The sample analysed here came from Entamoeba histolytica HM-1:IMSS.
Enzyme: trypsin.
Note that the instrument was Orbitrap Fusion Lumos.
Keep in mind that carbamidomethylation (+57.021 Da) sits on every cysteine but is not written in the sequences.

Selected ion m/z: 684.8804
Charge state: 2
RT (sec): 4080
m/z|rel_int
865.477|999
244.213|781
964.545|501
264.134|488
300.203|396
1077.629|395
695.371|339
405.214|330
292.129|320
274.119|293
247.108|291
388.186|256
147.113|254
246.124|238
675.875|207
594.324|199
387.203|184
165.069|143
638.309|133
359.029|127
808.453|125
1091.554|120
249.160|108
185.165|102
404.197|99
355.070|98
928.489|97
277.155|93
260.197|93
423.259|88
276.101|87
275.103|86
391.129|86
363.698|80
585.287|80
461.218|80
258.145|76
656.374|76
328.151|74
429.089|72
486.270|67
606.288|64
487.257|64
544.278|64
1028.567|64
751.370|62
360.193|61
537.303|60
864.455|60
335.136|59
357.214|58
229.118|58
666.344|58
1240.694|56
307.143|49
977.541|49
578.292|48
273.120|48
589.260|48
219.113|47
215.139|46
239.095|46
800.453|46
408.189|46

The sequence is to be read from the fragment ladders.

Given a precursor m/z of 684.8804 and a charge of 2+, the neutral mass equals 1367.746 Da.

y series read C-terminus first; origin at water plus a proton (19.018):
y1 147.113: +128.095 = K
y2 260.197: +113.084 = L/I
y3 423.259: +163.062 = Y
y4 537.303: +114.044 = N
y5 594.324: +57.021 = G
y6 695.371: +101.047 = T
y7 808.453: +113.082 = L/I
y8 865.477: +57.024 = G
y9 964.545: +99.068 = V
y10 1077.629: +113.084 = L/I
y11 1240.694: +163.065 = Y
Whole peptide (MH+) minus the last y ion: 128.06 = Q

b ions read from the N-terminal end; the starting point is a proton (1.007):
b2 292.129: +291.122 = a gap that fits Q + Y (order open)
b3 405.214: +113.085 = L/I

The matching sequence is QYLVGLTGNYLK, which has a calculated mass of 1367.745 Da. Caveat: nothing in these steps tells L from I.

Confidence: firm, 99%
Annotated peaks: 865.477 [y8] | 964.545 [y9] | 264.134 [a2] | 1077.629 [y10] | 695.371 [y6] | 405.214 [b3] | 292.129 [b2] | 274.119 [b2-H2O] | 388.186 [b3-NH3] | 147.113 [y1] | 675.875 [precursor-H2O^2+] | 594.324 [y5] | 387.203 [b3-H2O] | 808.453 [y7] | 1091.554 [b10-H2O] | 249.160 [internal-YL-CO] | 928.489 [b9-H2O] | 277.155 [internal-YL] | 260.197 [y2] | 423.259 [y3] | 275.103 [b2-NH3] | 656.374 [b6-H2O] | 486.270 [b4-H2O] | 487.257 [b4-NH3] | 544.278 [b5-NH3] | 537.303 [y4] | 335.136 [internal-GNY] | 1240.694 [y11] | 273.120 [internal-TGN] | 215.139 [internal-LT]